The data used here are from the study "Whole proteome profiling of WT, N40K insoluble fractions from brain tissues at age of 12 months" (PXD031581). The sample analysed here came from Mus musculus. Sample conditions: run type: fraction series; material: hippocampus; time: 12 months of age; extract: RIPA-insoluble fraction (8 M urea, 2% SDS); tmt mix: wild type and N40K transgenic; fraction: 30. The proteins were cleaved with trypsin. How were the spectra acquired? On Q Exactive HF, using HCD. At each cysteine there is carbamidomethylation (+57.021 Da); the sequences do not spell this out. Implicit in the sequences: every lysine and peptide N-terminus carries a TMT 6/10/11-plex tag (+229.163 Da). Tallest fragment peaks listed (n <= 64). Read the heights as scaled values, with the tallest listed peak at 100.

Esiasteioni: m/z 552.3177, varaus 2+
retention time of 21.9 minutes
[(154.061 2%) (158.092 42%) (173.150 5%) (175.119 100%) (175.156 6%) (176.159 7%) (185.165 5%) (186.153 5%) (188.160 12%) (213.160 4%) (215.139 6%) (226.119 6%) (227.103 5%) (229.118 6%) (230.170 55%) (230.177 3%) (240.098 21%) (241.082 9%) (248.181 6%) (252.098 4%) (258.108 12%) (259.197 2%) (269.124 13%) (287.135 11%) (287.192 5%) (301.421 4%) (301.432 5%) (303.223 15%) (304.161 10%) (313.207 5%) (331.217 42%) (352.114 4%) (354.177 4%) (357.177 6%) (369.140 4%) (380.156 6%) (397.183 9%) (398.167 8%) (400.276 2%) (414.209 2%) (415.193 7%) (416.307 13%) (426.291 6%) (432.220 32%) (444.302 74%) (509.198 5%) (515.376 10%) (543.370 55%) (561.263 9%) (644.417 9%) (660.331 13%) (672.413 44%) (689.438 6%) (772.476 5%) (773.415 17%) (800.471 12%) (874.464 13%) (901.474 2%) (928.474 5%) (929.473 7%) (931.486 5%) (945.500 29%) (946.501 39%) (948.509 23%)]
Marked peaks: 158.092 [y1-NH3], 175.119 [y1], 185.165 [internal LV-CO], 213.160 [internal LV], 229.118 [internal VE], 230.170 [tag ion], 240.098 [internal EQ-H2O], 258.108 [internal EQ], 287.135 [y2-NH3], 303.223 [a1], 304.161 [y2], 331.217 [b1], 357.177 [internal VEQ], 414.209 [y3-H2O], 415.193 [y3-NH3], 416.307 [a2], 426.291 [b2-H2O], 432.220 [y3], 444.302 [b2], 515.376 [a3], 543.370 [b3], 561.263 [y4], 644.417 [a4], 660.331 [y5], 672.413 [b4], 772.476 [a5], 773.415 [y6], 800.471 [b5]
Suggested sequence: TLVEQER (prob. 0.99)
Formula: C44[13C]4H83N12[15N]O16; Theoretical neutral mass: 1102.6185 Da; Precursor mass error: +2.1 ppm; Bond coverage: 6 of 6; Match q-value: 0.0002; Stretches of unproven order: none